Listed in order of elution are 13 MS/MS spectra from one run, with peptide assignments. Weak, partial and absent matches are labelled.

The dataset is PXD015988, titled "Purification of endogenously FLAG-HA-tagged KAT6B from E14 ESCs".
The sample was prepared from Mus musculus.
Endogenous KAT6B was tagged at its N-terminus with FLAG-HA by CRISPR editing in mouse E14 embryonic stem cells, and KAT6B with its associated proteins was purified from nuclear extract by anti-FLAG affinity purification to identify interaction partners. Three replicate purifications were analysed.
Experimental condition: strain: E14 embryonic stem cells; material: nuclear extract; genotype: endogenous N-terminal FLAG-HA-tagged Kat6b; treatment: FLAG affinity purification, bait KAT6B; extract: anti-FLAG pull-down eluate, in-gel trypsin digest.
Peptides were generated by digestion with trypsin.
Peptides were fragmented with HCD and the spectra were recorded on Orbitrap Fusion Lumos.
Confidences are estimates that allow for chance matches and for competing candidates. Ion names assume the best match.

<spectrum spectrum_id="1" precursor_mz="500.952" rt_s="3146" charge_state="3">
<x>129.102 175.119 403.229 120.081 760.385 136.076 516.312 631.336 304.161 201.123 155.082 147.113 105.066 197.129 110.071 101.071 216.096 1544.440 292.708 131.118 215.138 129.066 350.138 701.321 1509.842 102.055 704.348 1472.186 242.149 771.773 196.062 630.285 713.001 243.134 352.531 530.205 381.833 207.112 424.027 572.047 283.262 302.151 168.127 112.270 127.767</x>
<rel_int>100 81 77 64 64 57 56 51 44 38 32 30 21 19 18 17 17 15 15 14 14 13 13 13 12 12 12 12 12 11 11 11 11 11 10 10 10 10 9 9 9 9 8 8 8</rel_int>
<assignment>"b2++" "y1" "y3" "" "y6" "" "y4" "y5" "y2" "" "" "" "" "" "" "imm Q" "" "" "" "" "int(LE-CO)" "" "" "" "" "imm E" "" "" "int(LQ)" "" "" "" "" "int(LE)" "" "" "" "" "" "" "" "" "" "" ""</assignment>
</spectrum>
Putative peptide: KKLELQEDIVER with an M+1 precursor 99%
Bond coverage: 7 of 11; Source protein: URB2 ribosome biogenesis 2 homolog (S. cerevisiae) (Urb2, E9Q7L1); Neutral mass: 1499.834 Da (M+1 peak)

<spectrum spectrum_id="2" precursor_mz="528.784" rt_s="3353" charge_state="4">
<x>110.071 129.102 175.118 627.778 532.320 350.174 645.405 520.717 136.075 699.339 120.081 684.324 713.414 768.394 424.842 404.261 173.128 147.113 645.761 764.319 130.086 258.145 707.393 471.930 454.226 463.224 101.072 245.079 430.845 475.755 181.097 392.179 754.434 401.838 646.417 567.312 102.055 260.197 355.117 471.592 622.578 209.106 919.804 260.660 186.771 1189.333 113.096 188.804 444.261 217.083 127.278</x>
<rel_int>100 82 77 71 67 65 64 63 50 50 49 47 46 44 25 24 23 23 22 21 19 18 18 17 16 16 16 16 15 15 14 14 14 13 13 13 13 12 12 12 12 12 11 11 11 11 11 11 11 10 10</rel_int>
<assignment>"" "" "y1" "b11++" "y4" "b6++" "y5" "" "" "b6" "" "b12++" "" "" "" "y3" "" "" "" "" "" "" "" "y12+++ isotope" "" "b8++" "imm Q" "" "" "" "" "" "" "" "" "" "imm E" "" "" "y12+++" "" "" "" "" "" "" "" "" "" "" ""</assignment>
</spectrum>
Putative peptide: SRPKDDPEVDDLVLQTKR with an M+1 precursor 90%
Bond coverage: 8 of 17; Source protein: Tyrosine-protein kinase BAZ1B (Baz1b, Q9Z277); Neutral mass: 2111.107 Da (M+1 peak)

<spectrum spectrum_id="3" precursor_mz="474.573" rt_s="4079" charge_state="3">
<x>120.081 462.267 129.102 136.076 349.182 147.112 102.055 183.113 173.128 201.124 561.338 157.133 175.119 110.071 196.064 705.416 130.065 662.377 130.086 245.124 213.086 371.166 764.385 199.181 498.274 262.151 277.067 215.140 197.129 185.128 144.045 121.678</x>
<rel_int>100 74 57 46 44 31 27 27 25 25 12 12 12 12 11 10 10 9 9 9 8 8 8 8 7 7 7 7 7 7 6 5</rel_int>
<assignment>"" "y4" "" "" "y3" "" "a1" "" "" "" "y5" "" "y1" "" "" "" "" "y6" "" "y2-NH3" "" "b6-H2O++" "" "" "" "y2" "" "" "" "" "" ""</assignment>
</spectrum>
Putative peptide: EGKEWETVLSSR with an M+1 precursor 99%
Bond coverage: 6 of 11; Source protein: Protein HIRA (Hira, Q61666); Neutral mass: 1420.697 Da (M+1 peak)

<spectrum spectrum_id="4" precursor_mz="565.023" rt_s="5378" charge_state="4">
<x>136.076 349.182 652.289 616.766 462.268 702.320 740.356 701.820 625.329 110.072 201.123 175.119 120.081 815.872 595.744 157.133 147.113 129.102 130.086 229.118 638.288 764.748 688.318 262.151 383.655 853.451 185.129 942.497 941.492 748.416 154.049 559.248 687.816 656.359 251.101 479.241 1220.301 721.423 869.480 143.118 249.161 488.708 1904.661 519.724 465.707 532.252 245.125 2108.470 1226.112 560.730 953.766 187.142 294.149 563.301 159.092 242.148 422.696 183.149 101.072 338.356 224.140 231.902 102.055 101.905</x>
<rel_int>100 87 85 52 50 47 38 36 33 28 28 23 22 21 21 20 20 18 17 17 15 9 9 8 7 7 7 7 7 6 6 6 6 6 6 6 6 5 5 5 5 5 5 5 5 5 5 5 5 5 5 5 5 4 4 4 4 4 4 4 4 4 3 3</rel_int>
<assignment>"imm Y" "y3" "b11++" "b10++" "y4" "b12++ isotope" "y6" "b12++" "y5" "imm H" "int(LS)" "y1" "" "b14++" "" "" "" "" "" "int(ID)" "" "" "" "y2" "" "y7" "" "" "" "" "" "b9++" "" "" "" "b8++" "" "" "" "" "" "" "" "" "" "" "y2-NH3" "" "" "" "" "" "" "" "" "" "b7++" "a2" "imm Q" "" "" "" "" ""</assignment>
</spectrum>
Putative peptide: LPQHC[+57.0215]AHLC[+57.0215]DAVIDYLSSR with an M+2 precursor 99%
Bond coverage: 12 of 18; Source protein: Nucleolar protein 9 (Nop9, Q8BMC4); Neutral mass: 2256.063 Da (M+2 peak)

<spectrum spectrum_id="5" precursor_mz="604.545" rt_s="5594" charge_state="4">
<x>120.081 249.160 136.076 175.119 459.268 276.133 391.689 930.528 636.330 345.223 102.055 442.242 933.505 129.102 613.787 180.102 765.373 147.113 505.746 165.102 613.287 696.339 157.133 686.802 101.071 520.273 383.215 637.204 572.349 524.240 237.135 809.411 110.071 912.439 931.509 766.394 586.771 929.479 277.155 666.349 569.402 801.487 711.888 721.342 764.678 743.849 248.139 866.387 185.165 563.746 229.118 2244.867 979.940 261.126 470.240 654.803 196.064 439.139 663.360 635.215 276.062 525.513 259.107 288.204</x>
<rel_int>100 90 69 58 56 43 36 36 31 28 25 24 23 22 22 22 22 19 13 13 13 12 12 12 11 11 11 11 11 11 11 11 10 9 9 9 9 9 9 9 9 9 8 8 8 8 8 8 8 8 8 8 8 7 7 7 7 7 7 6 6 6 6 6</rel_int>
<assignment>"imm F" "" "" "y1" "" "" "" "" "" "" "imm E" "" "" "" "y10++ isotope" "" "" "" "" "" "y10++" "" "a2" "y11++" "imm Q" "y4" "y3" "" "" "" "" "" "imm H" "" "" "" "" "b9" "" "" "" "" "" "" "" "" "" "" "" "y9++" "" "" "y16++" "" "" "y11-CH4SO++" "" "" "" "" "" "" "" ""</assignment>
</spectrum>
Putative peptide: LAGTLC[+57.0215]DVVIM[+15.9949]VDSQEFHAHR with an M+1 precursor 90%
Bond coverage: 8 of 20; Source protein: Zinc finger and BTB domain containing 16 (Zbtb16, Q3UQ17); Neutral mass: 2414.151 Da (M+1 peak)

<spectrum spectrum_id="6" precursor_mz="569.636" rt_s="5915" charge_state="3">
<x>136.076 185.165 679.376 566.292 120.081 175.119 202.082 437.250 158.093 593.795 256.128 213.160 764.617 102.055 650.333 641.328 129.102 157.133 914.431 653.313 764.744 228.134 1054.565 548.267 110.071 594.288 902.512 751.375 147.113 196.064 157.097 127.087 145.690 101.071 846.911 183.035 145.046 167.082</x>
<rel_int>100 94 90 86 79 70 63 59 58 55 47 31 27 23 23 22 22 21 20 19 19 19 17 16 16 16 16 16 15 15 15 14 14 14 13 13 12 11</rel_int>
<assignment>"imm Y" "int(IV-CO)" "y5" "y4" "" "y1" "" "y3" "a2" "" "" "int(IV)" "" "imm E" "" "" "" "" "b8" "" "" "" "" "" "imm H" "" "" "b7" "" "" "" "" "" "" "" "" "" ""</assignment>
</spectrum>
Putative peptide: NASEHIVYLLEVYR with an M+1 precursor 90%
Bond coverage: 6 of 13; Source protein: Rearranged L-myc fusion sequence (Rlf, A2A7F4); Neutral mass: 1705.886 Da (M+1 peak)

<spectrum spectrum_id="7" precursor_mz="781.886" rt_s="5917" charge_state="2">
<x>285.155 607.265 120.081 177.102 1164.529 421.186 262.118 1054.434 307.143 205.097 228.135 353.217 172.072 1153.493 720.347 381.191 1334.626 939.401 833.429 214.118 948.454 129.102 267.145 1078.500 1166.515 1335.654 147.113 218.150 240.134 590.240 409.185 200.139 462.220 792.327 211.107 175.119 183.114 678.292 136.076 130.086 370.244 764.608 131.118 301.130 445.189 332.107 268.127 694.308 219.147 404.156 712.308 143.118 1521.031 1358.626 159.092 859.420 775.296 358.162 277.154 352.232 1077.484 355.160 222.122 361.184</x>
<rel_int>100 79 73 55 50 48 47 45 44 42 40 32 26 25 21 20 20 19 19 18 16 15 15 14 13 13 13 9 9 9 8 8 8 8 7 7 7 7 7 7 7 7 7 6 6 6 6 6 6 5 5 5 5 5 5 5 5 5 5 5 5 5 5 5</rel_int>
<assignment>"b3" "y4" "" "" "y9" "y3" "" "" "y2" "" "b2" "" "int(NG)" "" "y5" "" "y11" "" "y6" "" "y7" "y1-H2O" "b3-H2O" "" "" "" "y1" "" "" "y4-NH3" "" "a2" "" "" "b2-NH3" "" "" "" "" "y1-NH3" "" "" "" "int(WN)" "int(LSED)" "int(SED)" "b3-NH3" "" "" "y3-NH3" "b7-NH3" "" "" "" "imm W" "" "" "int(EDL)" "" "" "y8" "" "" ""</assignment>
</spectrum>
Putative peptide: INGLSEDLIWNC[+57.0215]K with an M+1 precursor 99%
Bond coverage: 11 of 12; Source protein: SWI/SNF-related matrix-associated actin-dependent regulator of chromatin subfamily A containing DEAD/H box 1 (Smarcad1, Q04692); Neutral mass: 1561.757 Da (M+1 peak)

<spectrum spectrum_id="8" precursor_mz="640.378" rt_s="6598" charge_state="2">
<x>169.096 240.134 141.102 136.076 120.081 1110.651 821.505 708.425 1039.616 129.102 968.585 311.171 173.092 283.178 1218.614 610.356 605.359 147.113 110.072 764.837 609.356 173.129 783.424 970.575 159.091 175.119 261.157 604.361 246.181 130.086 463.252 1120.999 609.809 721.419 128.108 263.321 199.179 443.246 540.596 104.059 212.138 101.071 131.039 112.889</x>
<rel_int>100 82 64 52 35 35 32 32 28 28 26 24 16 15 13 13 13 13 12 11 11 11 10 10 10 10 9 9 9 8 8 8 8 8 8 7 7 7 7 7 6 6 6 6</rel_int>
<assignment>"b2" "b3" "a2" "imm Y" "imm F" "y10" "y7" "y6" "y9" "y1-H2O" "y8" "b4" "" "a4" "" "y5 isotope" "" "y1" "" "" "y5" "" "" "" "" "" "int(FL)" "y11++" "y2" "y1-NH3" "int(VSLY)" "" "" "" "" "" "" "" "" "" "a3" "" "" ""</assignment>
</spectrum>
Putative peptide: APAAFLVSLYVK with an M+1 precursor 99%
Bond coverage: 9 of 11; Source protein: Nucleolar pre-ribosomal-associated protein 1 (Urb1, Q571H0); Neutral mass: 1278.741 Da (M+1 peak)

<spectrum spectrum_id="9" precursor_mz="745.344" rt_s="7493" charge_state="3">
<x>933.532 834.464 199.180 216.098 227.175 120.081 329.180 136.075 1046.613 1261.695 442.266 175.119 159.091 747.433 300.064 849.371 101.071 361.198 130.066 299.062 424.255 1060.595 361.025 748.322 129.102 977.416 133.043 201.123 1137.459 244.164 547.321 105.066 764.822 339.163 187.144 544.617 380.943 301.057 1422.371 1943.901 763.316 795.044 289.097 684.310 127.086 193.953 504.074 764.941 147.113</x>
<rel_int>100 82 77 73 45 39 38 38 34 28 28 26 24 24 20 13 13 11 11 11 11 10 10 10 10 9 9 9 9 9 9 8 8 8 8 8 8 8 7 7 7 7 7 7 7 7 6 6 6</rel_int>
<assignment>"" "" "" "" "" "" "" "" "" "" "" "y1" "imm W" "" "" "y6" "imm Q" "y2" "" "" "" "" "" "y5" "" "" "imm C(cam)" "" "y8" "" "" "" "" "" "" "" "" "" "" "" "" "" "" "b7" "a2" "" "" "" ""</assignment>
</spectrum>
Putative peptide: GPGQGTWWLLC[+57.0215]QTEEEWR with an M+1 precursor 90%
Bond coverage: 6 of 17; Source protein: Chromatin remodeling regulator CECR2 (Cecr2, E9Q2Z1); Neutral mass: 2233.010 Da (M+1 peak)

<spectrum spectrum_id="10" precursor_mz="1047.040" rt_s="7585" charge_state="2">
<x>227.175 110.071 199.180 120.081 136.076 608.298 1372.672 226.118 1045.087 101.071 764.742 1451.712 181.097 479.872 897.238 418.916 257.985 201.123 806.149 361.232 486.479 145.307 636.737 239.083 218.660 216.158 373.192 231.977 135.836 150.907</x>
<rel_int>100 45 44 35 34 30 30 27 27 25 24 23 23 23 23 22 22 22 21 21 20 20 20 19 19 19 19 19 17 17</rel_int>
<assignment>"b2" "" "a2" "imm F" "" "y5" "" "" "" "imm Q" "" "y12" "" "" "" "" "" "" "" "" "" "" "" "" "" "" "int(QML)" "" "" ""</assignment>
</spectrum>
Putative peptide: LLEPTSPQFVQMLSWTSK with an M+1 precursor 60% or none of these 40%
Neutral mass: 2092.065 Da (M+1 peak)

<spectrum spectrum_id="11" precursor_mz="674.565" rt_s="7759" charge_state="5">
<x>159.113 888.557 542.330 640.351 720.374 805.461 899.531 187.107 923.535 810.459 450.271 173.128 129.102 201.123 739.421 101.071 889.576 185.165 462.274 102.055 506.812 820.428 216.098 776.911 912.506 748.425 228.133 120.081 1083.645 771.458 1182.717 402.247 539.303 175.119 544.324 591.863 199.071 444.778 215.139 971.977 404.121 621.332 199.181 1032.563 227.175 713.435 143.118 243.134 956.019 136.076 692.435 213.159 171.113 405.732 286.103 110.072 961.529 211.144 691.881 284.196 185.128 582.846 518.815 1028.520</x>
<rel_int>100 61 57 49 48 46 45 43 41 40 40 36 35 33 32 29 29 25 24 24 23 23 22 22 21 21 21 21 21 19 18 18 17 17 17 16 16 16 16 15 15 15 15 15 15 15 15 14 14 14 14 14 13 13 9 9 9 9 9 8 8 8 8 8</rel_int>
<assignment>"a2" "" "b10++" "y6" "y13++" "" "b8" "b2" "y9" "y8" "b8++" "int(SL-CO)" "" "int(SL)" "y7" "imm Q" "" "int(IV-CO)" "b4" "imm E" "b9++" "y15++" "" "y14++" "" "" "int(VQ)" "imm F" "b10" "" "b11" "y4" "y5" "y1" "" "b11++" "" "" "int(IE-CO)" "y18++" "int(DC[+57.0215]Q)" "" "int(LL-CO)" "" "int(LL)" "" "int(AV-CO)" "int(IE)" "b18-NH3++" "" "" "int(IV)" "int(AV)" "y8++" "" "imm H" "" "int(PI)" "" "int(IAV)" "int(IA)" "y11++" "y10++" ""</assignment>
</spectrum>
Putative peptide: SVFKPIVQIAVIESSESLDC[+57.0215]QLLAVTHAGVR with an M+2 precursor 99%
Bond coverage: 19 of 30; Source protein: Nuclear pore complex protein Nup155 (Nup155, Q99P88); Neutral mass: 3367.789 Da (M+2 peak)

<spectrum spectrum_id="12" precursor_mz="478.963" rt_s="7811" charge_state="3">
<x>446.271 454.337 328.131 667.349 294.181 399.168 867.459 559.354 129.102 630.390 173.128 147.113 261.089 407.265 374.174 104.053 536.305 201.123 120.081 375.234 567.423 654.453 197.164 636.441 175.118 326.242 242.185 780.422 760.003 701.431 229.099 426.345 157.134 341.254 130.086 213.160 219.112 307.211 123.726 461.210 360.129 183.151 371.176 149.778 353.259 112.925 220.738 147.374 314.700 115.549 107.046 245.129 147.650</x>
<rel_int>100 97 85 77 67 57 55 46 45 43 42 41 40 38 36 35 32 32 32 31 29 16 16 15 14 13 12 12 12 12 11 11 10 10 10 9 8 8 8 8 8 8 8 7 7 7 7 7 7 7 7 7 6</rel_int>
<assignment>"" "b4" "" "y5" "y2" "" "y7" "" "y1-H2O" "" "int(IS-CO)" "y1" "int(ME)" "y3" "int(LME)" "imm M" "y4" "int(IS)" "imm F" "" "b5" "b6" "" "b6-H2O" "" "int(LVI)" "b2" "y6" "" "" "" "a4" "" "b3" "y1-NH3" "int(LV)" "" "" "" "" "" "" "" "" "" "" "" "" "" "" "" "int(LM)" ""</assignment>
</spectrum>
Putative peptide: KLVIISLMELFK with an M+1 precursor 99%
Bond coverage: 10 of 11; Source protein: Nucleolar complex protein 3 homolog (Noc3l, Q8VI84); Neutral mass: 1433.867 Da (M+1 peak)

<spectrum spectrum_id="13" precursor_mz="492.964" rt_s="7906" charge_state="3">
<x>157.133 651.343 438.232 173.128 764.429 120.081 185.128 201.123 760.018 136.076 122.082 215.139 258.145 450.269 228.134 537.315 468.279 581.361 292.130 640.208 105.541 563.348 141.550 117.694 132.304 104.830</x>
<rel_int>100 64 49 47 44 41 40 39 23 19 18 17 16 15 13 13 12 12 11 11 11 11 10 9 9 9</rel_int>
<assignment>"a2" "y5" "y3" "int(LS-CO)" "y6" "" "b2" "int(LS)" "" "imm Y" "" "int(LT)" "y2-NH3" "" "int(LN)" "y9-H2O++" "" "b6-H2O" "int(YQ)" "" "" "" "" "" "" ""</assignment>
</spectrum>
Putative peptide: ALSLLTLLNVYQK with an M+1 precursor 85% or none of these 15%
Bond coverage: 4 of 12; Source protein: Protein TASOR (Tasor, Q69ZR9); Neutral mass: 1475.870 Da (M+1 peak)